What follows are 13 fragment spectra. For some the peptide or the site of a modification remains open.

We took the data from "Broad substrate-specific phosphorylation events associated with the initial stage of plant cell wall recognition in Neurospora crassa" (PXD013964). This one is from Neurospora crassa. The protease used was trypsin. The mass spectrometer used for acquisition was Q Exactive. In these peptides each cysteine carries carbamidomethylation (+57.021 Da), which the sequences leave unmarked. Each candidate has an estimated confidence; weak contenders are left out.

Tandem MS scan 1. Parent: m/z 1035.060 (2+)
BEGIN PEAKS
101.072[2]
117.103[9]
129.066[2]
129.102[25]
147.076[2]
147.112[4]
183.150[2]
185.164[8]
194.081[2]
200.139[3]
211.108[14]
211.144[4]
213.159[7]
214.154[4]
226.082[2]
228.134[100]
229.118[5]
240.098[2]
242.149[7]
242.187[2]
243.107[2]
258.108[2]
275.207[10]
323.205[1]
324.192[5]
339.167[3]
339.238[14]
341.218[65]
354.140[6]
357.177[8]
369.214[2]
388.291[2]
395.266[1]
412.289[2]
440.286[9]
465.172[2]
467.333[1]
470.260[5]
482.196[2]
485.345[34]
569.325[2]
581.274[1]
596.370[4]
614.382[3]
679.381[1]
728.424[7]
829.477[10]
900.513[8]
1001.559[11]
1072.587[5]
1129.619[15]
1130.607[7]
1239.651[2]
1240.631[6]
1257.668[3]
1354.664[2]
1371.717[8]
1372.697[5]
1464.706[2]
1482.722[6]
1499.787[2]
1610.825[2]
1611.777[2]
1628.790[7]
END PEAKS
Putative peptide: VQLVEQNQGATATNEPLKK at M+1, probability 99%
Fragment ions: imm. Q = 101.072; internal GA = 129.066; y1-H2O = 129.102; y1 = 147.112; internal PL-CO = 183.150; internal LV-CO = 185.164; a2 = 200.139; b2-NH3 = 211.108; internal PL = 211.144; internal LV = 213.159; internal QL-CO = 214.154; b2 = 228.134; internal VE = 229.118; internal EQ-H2O = 240.098; internal QL = 242.149; internal LK = 242.187; internal QN = 243.107; internal EQ = 258.108; y2 = 275.207; b3-H2O = 323.205; b3-NH3 = 324.192; internal VEQ-H2O = 339.167; internal PLK = 339.238; b3 = 341.218; internal VEQ = 357.177; y3 = 388.291; a4 = 412.289; b4 = 440.286; y4-H2O = 467.333; internal QLVE = 470.260; y4 = 485.345; b5 = 569.325; y5-H2O = 596.370; y5 = 614.382; b6-H2O = 679.381; y6 = 728.424; y7 = 829.477; y8 = 900.513; y9 = 1001.559; y10 = 1072.587; y11 = 1129.619; y12 = 1257.668; y13 = 1371.717; y14 = 1499.787; y15-H2O = 1610.825; y15-NH3 = 1611.777

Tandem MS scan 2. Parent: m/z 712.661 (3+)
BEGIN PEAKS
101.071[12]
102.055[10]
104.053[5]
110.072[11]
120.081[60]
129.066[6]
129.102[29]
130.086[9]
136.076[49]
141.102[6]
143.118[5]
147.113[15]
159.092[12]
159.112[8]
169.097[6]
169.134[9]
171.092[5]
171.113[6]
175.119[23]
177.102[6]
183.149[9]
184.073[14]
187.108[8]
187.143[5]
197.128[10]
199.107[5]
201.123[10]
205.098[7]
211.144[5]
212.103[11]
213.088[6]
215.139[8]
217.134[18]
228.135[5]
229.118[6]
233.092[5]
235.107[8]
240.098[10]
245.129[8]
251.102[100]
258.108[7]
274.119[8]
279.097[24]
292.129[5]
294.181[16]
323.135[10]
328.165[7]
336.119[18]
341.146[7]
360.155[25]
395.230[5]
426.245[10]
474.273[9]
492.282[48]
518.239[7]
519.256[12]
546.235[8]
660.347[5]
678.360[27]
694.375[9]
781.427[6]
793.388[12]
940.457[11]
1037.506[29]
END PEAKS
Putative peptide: DYGFSVEQTAPFDWPTFK at M+1, probability 90% / DYGFSVEQ[+0.9840]TAPFDWPTFK, probability 10%
Fragment ions for the leading candidate: imm. Q = 101.071; imm. E = 102.055; imm. F = 120.081; y1-H2O = 129.102; y1-NH3 = 130.086; imm. Y = 136.076; internal AP-CO = 141.102; y1 = 147.113; imm. W = 159.092; internal SV-CO = 159.112; internal AP = 169.097; internal PT-CO = 171.113; internal GF-CO = 177.102; internal SV = 187.108; internal PT = 199.107; internal VE-CO = 201.123; internal GF = 205.098; internal PF-CO = 217.134; internal VE = 229.118; internal FS = 235.107; internal EQ-H2O = 240.098; internal PF = 245.129; a2 = 251.102; internal EQ = 258.108; internal GFS-H2O = 274.119; b2 = 279.097; internal GFS = 292.129; y2 = 294.181; b3 = 336.119; internal PFD = 360.155; y3 = 395.230; y4-H2O = 474.273; y4 = 492.282; y8^2 = 519.256; internal PFDW = 546.235; y5-H2O = 660.347; y5 = 678.360; y6 = 793.388; y7 = 940.457; y8 = 1037.506

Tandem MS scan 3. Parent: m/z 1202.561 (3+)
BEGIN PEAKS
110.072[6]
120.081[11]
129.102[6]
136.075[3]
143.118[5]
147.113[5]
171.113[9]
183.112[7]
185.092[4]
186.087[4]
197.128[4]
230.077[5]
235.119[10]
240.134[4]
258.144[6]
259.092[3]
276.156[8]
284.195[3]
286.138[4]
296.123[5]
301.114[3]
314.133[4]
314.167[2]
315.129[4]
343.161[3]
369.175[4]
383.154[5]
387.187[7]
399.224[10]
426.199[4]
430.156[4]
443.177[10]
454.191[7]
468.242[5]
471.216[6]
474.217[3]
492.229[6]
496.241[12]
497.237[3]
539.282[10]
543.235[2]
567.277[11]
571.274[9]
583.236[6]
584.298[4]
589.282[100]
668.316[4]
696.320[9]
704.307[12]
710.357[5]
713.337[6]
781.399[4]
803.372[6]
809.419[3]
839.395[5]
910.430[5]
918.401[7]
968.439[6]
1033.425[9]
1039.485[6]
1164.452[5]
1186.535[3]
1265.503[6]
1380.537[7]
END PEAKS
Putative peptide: LGLDNAELVAPHLGSFAEEFLDTMDDVDPSEEK at M+2, probability 98%
Fragment ions: imm. H = 110.072; imm. F = 120.081; y1-H2O = 129.102; a2 = 143.118; y1 = 147.113; b2 = 171.113; internal PS = 185.092; internal NA = 186.087; internal DN = 230.077; internal PH = 235.119; y2-H2O = 258.144; internal EE = 259.092; y2 = 276.156; b3 = 284.195; y5-H2O^2 = 286.138; internal PSE-H2O = 296.123; internal DNA = 301.114; internal PSE = 314.133; internal AEL = 314.167; internal NAE = 315.129; internal LDN = 343.161; y3-H2O = 387.187; b4 = 399.224; internal DNAE = 430.156; internal PSEE = 443.177; y4-H2O = 474.217; y4 = 492.229; b5-NH3 = 496.241; b6-NH3 = 567.277; y5-H2O = 571.274; b6 = 584.298; y5 = 589.282; b7-NH3 = 696.320; y6 = 704.307; b7 = 713.337; y7 = 803.372; b8-NH3 = 809.419; y8 = 918.401; y9 = 1033.425; y10 = 1164.452; y11 = 1265.503; y12 = 1380.537

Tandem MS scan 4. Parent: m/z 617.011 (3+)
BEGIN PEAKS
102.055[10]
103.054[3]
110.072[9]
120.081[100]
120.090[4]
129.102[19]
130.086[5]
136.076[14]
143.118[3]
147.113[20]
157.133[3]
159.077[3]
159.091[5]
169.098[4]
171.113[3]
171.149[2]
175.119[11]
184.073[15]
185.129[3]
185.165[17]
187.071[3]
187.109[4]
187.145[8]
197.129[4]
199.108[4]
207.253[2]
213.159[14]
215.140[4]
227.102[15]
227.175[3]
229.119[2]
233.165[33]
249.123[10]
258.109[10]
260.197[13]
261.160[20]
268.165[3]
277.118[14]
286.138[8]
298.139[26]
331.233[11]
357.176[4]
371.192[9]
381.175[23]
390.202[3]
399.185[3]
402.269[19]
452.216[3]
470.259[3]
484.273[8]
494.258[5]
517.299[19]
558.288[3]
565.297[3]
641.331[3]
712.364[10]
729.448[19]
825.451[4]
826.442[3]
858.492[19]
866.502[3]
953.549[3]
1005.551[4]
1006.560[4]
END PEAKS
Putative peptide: IFAPEATLFELVDAALK at M+1, probability 99%
Fragment ions: imm. E = 102.055; imm. F = 120.081; y1-H2O = 129.102; y1-NH3 = 130.086; y1 = 147.113; internal AL-CO = 157.133; internal DA-CO = 159.077; internal AP = 169.098; internal AL = 185.129; internal LV-CO = 185.165; internal DA = 187.071; internal TL-CO = 187.145; internal TL-H2O = 197.129; internal PE-CO = 199.108; internal LV = 213.159; internal TL = 215.140; internal PE = 227.102; a2 = 233.165; internal FE-CO = 249.123; internal DAA = 258.109; y2 = 260.197; b2 = 261.160; internal FE = 277.118; internal VDA = 286.138; internal APE = 298.139; y3 = 331.233; internal VDAA = 357.176; internal DAAL = 371.192; internal LFE = 390.202; internal PEAT = 399.185; y4 = 402.269; y5 = 517.299; b5 = 558.288; b7-H2O = 712.364; y7 = 729.448; b8-H2O = 825.451; y8 = 858.492; y9 = 1005.551; y9 isotope = 1006.560

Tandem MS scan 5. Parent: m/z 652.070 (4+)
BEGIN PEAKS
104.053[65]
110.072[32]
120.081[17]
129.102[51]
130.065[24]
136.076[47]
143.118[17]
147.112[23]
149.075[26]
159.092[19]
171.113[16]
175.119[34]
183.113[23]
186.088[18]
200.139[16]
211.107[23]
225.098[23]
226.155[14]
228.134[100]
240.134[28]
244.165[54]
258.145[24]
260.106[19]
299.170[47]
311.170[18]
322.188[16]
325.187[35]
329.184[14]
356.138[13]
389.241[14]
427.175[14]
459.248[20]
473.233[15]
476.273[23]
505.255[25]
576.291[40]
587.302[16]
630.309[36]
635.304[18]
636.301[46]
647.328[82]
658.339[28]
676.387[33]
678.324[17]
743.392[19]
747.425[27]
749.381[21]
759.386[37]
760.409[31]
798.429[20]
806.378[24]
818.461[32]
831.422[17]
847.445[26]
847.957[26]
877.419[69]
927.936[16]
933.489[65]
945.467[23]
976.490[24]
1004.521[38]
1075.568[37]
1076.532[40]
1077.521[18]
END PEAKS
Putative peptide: KENTYIATGVGQHQMWTAQHFR at M+2, probability 95%
Fragment ions: imm. M = 104.053; imm. H = 110.072; imm. F = 120.081; imm. Y = 136.076; imm. W = 159.092; y1 = 175.119; b2-H2O = 240.134; b2 = 258.145; y2 = 322.188; internal ATGV = 329.184; y3 = 459.248; b4 = 473.233; y4 = 587.302; b5 = 636.301; y5 = 658.339; b6 = 749.381; y6 = 759.386; y16^2 = 927.936; y7 = 945.467

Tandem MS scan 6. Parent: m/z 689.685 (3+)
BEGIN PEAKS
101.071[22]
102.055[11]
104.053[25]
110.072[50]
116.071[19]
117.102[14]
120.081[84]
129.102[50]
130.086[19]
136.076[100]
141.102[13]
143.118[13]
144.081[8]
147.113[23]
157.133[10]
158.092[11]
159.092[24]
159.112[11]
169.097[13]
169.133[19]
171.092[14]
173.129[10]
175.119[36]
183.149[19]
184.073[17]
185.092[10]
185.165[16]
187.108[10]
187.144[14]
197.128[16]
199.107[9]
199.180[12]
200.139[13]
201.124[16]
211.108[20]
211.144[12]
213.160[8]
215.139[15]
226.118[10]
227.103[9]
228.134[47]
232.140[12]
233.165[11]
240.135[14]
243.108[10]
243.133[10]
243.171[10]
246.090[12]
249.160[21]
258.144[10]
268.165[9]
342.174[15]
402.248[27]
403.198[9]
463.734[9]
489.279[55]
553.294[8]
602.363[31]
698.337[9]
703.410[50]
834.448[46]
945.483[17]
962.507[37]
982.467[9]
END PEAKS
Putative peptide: VQNMSSTLGSVQMTLSGLGR at M+1, probability 99%
Fragment ions: imm. Q = 101.071; imm. M = 104.053; y1-NH3 = 158.092; y1 = 175.119; a2 = 200.139; b2-NH3 = 211.108; b2 = 228.134; y2 = 232.140; internal LGS-H2O = 240.135; internal LGS = 258.144; b3 = 342.174; y4 = 402.248; y5 = 489.279; y6 = 602.363; y7 = 703.410; y8 = 834.448; y9-NH3 = 945.483; y9 = 962.507

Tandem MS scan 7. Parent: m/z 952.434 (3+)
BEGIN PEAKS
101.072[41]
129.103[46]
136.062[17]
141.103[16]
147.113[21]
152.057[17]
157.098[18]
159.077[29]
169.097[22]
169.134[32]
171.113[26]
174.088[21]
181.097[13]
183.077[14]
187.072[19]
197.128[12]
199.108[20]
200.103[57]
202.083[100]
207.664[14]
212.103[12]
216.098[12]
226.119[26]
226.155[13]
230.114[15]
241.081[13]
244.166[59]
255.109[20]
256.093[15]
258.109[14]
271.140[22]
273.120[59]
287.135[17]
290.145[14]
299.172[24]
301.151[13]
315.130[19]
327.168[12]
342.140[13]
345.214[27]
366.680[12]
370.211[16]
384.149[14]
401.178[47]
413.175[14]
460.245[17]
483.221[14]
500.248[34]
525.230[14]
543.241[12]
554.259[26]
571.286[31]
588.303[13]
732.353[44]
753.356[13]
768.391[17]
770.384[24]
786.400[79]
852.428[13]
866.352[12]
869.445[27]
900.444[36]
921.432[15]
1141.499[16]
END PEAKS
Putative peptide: NSAQVAQAVSNASAAQTNSST[+79.9663]PTQDTPK at M+1, probability 50% / NSAQVAQAVSNASAAQTNSS[+79.9663]TPTQDTPK at M+1, probability 20% / NSAQVAQAVSNASAAQTNS[+79.9663]STPTQDTPK at M+1, probability 15% / NSAQVAQAVSNASAAQT[+79.9663]NSSTPTQDTPK at M+1, probability 5%
Fragment ions for the leading candidate: imm. Q = 101.072; y1-H2O = 129.103; y1 = 147.113; internal SA = 159.077; internal VA = 171.113; a2 = 174.088; internal PT-H2O = 181.097; internal PT = 199.108; internal AQ = 200.103; b2 = 202.083; internal QT-H2O = 212.103; internal TN = 216.098; y2-H2O = 226.155; internal QT = 230.114; y2 = 244.166; b3-H2O = 255.109; b3-NH3 = 256.093; internal AQA = 271.140; b3 = 273.120; internal SAQ = 287.135; internal AQV = 299.172; internal VSN = 301.151; internal PTQ = 327.168; y3 = 345.214; internal AQVA = 370.211; b4-NH3 = 384.149; b4 = 401.178; y4 = 460.245; b5-NH3 = 483.221; b5 = 500.248; internal PTQDT = 543.241; b6-NH3 = 554.259; b6 = 571.286; y5 = 588.303; b8-NH3 = 753.356; y7-H2O = 768.391; b8 = 770.384; y7 = 786.400; b9-NH3 = 852.428; b9 = 869.445

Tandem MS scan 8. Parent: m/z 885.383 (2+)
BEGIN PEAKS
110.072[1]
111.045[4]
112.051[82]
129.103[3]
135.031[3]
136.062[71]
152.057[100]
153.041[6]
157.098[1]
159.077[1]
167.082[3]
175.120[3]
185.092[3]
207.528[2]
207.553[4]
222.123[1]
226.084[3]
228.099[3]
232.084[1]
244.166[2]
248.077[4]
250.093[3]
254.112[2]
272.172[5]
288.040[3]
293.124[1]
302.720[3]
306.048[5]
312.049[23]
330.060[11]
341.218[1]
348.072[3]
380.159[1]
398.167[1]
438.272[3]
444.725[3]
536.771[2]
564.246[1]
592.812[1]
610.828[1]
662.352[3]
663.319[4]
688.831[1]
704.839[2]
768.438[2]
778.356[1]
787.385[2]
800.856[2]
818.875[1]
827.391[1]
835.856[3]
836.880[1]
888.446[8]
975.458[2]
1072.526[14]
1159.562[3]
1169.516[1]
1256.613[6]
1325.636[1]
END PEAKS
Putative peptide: ASSTS[+79.9663]PSPSPESTTTPR, probability 90%
Fragment ions: b2 = 159.077; y1 = 175.120; b3-H2O = 228.099; y2 = 272.172; y8^2 = 444.725; y10^2 = 536.771; y6 = 662.352; y13-H3PO4^2 = 663.319; y8 = 888.446; y10 = 1072.526; y11 = 1159.562; y12 = 1256.613; y13-H3PO4 = 1325.636

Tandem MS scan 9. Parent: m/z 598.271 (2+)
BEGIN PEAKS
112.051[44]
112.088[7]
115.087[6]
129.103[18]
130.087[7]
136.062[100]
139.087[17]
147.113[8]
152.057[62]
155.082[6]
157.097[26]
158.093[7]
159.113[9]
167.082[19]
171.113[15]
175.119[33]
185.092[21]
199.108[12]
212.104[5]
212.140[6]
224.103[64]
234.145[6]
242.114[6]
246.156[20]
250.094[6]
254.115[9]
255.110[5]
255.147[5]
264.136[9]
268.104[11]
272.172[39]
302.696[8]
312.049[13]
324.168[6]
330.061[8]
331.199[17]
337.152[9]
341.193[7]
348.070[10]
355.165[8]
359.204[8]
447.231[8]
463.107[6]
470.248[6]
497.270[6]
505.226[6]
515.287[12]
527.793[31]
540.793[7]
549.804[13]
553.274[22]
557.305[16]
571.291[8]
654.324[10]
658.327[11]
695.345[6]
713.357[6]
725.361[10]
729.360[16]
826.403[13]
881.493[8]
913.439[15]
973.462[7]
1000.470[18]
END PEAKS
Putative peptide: LAS[+79.9663]NASTASHR at M+1, probability 80%
Fragment ions: imm. R-NH3 = 112.088; y1-NH3 = 158.093; y1 = 175.119; y4 = 470.248; y5 = 571.291; y6 = 658.327; y7 = 729.360

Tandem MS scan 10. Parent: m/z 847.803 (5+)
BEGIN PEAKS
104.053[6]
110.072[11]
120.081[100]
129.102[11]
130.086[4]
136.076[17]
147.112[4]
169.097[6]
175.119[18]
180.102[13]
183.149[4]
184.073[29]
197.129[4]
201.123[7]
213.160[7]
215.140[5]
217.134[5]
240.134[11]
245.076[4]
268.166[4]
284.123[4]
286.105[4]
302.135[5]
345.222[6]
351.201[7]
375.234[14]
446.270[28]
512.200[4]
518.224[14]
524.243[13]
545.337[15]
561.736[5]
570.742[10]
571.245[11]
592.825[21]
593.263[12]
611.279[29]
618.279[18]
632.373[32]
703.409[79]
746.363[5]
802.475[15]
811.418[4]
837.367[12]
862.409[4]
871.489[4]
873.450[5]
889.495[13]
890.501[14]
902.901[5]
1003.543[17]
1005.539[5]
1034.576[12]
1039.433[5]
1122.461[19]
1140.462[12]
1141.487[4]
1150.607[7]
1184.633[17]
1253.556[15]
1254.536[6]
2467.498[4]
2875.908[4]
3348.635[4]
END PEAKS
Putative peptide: HGDTISPESDTLFVGNMPFSADESVVSDFFNSVASVASLR at M+3, probability 75% / HGDTISPESDTLFVGN[+0.9840]MPFSADESVVSDFFNSVASVASLR at M+2, probability 15%
Fragment ions for the leading candidate: imm. M = 104.053; imm. H = 110.072; imm. F = 120.081; y1 = 175.119; internal TI-H2O = 197.129; internal IS = 201.123; internal TI = 215.140; internal DE = 245.076; internal VSD-H2O = 284.123; internal VSD = 302.135; y3 = 375.234; y4 = 446.270; internal PFSAD = 518.224; b5 = 524.243; y5 = 545.337; b11-H2O^2 = 561.736; b11^2 = 570.742; b11^2 isotope = 571.245; b6-H2O = 593.263; b6 = 611.279; b12-H2O^2 = 618.279; y6 = 632.373; y7 = 703.409; y8 = 802.475; b8 = 837.367; y9-H2O = 871.489; y9 = 889.495; y9 isotope = 890.501; y10 = 1003.543; b10 = 1039.433; b11-H2O = 1122.461; b11 = 1140.462; y11 = 1150.607; b12 = 1253.556

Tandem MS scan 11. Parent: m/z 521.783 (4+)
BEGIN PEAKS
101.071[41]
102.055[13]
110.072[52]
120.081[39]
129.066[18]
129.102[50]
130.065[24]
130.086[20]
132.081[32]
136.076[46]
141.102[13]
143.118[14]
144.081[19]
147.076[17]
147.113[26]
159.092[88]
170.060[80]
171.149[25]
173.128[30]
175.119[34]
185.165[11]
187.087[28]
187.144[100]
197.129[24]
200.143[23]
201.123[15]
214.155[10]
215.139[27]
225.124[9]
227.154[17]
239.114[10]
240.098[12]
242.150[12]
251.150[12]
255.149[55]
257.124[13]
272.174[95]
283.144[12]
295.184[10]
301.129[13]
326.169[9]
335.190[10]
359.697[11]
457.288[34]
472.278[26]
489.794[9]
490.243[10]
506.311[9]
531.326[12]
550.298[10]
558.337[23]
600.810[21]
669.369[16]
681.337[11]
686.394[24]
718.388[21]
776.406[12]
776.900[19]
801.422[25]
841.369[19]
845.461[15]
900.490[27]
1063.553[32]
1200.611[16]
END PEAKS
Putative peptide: WITLQQIHYVDQTGKPR at M+1, probability 95%
Fragment ions: imm. Q = 101.071; imm. H = 110.072; imm. Y = 136.076; imm. W = 159.092; y1 = 175.119; y2 = 272.174; y6-NH3^2 = 335.190; y4 = 457.288; y5 = 558.337; y10^2 = 600.810; y6-NH3 = 669.369; y6 = 686.394; y13-H2O^2 = 776.406; y13-NH3^2 = 776.900; y7 = 801.422; y8 = 900.490; y9 = 1063.553; y10 = 1200.611

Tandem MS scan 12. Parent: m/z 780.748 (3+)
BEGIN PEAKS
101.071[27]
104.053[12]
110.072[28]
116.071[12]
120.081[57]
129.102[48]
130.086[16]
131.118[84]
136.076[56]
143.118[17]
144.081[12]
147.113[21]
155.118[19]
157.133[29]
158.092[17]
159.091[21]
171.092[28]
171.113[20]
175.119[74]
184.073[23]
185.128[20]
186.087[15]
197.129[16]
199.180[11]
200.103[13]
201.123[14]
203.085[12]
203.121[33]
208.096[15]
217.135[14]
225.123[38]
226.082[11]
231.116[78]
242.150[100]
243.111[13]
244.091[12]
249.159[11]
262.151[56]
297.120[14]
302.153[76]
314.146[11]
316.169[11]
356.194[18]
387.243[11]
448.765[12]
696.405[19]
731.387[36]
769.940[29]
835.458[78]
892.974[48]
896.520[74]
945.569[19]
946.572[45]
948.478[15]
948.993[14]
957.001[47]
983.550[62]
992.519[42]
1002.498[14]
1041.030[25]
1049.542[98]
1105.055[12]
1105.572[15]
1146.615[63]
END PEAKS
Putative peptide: LQNAQDMFTSTRPVSVLYLR at M+1, probability 90%
Fragment ions: imm. Q = 101.071; imm. M = 104.053; imm. F = 120.081; imm. Y = 136.076; y1-NH3 = 158.092; y1 = 175.119; internal NA = 186.087; internal PV = 197.129; internal AQ = 200.103; b2-NH3 = 225.123; b2 = 242.150; internal QN = 243.111; internal QD = 244.091; internal QNA = 314.146; b3 = 356.194; y12^2 = 696.405; y13^2 = 769.940; y14^2 = 835.458; y15^2 = 892.974; y8 = 946.572; y16^2 = 957.001; y17^2 = 992.519; y18-NH3^2 = 1041.030; y18^2 = 1049.542; y19-NH3^2 = 1105.055

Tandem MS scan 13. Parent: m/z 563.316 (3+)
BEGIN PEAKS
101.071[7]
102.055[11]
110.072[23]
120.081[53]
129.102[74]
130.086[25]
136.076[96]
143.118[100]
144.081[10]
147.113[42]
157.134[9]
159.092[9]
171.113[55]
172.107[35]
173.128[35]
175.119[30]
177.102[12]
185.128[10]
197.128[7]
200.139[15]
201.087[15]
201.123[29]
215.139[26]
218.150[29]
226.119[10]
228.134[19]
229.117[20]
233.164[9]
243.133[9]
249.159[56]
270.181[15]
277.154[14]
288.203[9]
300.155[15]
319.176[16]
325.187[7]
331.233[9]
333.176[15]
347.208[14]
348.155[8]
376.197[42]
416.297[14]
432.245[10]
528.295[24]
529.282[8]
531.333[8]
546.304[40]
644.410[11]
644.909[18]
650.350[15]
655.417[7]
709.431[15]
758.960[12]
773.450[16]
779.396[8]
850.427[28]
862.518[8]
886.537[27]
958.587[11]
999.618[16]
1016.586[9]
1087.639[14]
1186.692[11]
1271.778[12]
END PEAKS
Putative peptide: LEDSDKLLELDKIR at M+1, probability 90%
Fragment ions: imm. E = 102.055; y1 = 175.119; y3-NH3^2 = 200.139; a2 = 215.139; b2 = 243.133; y2 = 288.203; y3 = 416.297; y5 = 644.410; y6 = 773.450; y7 = 886.537; y8 = 999.618